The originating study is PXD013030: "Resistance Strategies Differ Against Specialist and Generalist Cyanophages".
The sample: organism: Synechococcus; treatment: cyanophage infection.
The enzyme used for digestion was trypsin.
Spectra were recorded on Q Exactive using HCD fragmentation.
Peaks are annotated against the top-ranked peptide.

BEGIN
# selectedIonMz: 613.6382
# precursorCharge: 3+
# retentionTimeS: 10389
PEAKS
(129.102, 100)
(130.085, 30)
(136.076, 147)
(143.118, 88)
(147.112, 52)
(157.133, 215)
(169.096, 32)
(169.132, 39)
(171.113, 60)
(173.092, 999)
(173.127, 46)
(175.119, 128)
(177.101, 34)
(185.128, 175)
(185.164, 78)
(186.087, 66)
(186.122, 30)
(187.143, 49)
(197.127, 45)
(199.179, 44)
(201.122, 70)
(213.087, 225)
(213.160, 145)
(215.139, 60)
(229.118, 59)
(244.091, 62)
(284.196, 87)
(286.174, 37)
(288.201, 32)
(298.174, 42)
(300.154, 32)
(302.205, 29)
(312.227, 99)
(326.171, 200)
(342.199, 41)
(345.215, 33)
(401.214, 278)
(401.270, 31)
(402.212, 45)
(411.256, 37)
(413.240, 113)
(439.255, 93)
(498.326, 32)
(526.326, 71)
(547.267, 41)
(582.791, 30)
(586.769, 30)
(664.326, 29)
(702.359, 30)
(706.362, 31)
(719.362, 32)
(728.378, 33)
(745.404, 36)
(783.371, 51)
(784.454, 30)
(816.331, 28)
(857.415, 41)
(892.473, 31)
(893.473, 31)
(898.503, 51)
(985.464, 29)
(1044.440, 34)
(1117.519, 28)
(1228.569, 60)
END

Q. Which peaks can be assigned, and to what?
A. a2 = 157.13 | y2 = 173.09 | b2 = 185.13 | b3 = 284.20 | y3 = 286.17 | PDL internal = 326.17 | IVE internal = 342.20 | b4 = 413.24 | PDLL internal = 439.26 | a5 = 498.33 | b5 = 526.33 | b7 = 728.38 | b8 = 857.42 | b11 = 1228.57

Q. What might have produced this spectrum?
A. AIVELSDEQDQPDLLPG
Assignment confidence: 0.99

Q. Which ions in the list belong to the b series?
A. b2, b3, b4, b5, b7, b8 and b11.

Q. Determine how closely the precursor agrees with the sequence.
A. Error in ppm: -1.0 (calculated m/z 613.6388).

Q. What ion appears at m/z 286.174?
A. Assignment for m/z 286.174: y3, i.e. the last 3 residues (LPG), charge 1+.